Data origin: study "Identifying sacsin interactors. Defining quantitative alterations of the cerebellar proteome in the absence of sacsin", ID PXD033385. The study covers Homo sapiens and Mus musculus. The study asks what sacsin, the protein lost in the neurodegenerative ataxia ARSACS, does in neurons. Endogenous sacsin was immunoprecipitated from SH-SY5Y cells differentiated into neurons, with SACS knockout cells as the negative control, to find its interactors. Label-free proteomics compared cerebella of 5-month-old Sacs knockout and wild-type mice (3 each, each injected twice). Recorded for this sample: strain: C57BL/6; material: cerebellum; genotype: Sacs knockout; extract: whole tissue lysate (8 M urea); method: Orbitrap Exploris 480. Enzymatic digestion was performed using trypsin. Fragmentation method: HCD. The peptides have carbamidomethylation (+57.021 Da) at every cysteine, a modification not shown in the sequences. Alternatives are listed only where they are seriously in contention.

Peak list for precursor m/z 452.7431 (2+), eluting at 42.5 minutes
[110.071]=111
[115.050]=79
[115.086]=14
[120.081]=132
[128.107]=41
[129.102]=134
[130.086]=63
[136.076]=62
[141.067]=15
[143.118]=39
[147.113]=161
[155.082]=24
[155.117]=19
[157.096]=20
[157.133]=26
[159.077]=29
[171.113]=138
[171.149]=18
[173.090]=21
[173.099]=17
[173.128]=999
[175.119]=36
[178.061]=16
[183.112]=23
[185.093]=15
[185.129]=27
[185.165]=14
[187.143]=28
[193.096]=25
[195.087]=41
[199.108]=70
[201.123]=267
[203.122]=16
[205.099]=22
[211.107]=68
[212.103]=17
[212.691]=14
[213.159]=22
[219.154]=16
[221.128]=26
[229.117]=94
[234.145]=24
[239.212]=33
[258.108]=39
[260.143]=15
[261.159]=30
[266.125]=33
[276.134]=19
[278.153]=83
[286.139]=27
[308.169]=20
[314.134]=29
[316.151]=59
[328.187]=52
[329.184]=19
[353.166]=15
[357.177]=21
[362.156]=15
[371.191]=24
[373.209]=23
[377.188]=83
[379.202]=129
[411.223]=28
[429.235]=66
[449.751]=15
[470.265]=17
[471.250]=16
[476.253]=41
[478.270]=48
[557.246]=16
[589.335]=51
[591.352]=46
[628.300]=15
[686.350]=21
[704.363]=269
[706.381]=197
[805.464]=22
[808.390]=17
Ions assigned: y1 +K = 147.113 | y3 +T[-18.0106]M[+15.9949] = 377.188 | y4 +V = 476.253 | y5 +L = 589.335 | y6 +D = 704.363 | b2 +SL = 201.123 | b3 +D = 316.151 | b4 +L = 429.235 | y1-H2O = 129.102 | y1-NH3 = 130.086 | y6-H2O = 686.350 | b2-H2O = 183.112 | b4-H2O = 411.223 | a2 = 173.128 | LV-CO internal = 185.165 | LV internal = 213.159 | LD internal = 229.117 | DLV internal = 328.187
Proposed peptides: {"SLDLVT[-18.0106]M[+15.9949]K": 0.90}
Modified residues: dehydration on T6 and oxidation on M7
Molecular formula: C39H69N9O13S
Theoretical neutral mass: 903.4736 Da
Precursor mass error: -2.1 ppm